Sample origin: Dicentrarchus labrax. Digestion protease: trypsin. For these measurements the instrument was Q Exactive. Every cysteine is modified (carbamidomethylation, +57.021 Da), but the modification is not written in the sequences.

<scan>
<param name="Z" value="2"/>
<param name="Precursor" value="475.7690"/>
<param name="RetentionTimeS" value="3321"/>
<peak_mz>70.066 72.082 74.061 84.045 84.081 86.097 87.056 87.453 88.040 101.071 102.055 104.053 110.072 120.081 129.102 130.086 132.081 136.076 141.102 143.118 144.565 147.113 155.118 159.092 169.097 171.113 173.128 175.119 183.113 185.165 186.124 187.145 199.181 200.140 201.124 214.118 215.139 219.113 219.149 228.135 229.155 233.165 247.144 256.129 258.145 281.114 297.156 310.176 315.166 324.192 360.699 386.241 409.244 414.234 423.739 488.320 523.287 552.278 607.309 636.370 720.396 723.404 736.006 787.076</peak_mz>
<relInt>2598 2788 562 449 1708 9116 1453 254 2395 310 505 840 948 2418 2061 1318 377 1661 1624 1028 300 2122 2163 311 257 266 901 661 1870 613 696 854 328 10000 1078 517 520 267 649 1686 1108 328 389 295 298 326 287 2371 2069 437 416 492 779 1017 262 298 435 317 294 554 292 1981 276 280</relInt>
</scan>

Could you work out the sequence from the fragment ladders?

The precursor appears at m/z 475.7690 with charge 2+; its neutral mass is 949.523 Da.

With water plus a proton (19.018) as the starting point, the y ladder from the C-terminus reads:
y1 147.113: +128.095 = K
y2 310.176: +163.063 = Y
y3 409.244: +99.068 = V
y4 523.287: +114.043 = N
y5 636.370: +113.083 = L/I
y6 723.404: +87.034 = S
From: last y ion; to: whole peptide (MH+); difference: 227.13 = a gap that may be A + R, or L/I + N, or Q + V (this step gives no order)

Reading from the N-terminal end, the b series starts at a proton (1.007):
b2 228.135: +227.128 = a gap that may be A + R, or L/I + N, or Q + V (this step gives no order)
b3 315.166: +87.031 = S

That gives <gap 227.128>SLNVYK; these steps do not settle the rest. I and L are not distinguished.

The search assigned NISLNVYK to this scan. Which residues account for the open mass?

NI weighs 227.127, for the gap of 227.128.
Calculated mass 949.523 Da; observed 949.523 Da.

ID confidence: 99%
Identified fragments: 147.113 -> y1+, 310.176 -> y2+, 409.244 -> y3+, 523.287 -> y4+, 636.370 -> y5+, 723.404 -> y6+, 228.135 -> b2+, 315.166 -> b3+, 129.102 -> y1-H2O+, 130.086 -> y1-NH3+, 297.156 -> b3-H2O+, 87.056 -> a1+, 200.140 -> a2+, 173.128 -> int(IS-CO), 183.113 -> int(IS-H2O), 186.124 -> int(NV-CO), 201.124 -> int(IS), 214.118 -> int(NV), 414.234 -> int(SLNV), 72.082 -> immonium V, 84.081 -> immonium K-NH3, 86.097 -> immonium L/I, 136.076 -> immonium Y